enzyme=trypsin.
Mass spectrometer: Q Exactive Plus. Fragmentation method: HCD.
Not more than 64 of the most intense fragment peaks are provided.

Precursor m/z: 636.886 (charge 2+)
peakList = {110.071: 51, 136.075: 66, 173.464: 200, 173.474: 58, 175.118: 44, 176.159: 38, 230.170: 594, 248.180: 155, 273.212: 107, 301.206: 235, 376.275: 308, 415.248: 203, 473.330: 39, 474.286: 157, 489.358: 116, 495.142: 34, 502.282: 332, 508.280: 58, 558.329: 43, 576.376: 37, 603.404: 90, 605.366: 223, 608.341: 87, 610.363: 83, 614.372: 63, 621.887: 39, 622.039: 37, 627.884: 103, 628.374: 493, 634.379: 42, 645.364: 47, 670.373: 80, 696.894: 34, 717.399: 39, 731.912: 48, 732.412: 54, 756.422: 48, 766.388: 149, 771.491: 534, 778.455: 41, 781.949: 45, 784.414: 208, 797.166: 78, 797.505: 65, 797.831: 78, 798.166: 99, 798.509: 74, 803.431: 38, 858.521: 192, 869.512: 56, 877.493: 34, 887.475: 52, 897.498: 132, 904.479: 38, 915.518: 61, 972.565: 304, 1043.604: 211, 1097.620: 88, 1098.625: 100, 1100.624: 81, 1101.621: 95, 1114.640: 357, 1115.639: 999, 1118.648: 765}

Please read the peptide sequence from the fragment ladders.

In neutral form, the 2+ precursor at m/z 636.886 has a mass of 1271.757 Da.

y series, C-terminal residue first, counted from water plus a proton (19.018):
y1 376.275: +357.257 = K(+229.16)
y2 489.358: +113.083 = L/I
y3 603.404: +114.046 = N
y5 771.491: +168.087 = a gap (could be A + P, in either order)
y6 858.521: +87.030 = S
y7 972.565: +114.044 = N
Between the last y ion and the whole peptide (MH+): 300.20 = A with the terminal +229.16

Take a proton (1.007) as the start and read the b series from the N-terminus:
b1 301.206: +300.199 = A with the terminal +229.16
b2 415.248: +114.042 = N
b3 502.282: +87.034 = S
b5 670.373: +168.091 = a gap (could be A + P, in either order)
b6 784.414: +114.041 = N
b7 897.498: +113.084 = L/I
From the last b ion to the whole peptide (MH+, less water): 357.26 = K(+229.16)

Result: (tmt)-ANS{168.091}NLK(tmt), incomplete where a mass is shown. Any L could be I.

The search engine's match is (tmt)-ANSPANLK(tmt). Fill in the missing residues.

168.091: PA, 168.090 by calculation
Peptide mass: 1271.760 Da (calculated).

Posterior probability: 0.98
Assignments: 230.17 (intact tag) | 273.21 (a1) | 301.21 (b1) | 376.28 (y1) | 415.25 (b2) | 474.29 (a3) | 489.36 (y2) | 502.28 (b3) | 603.40 (y3) | 627.88 (prec-H2O²⁺) | 628.37 (prec-NH3²⁺) | 670.37 (b5) | 756.42 (a6) | 771.49 (y5) | 784.41 (b6) | 858.52 (y6) | 897.50 (b7) | 972.57 (y7)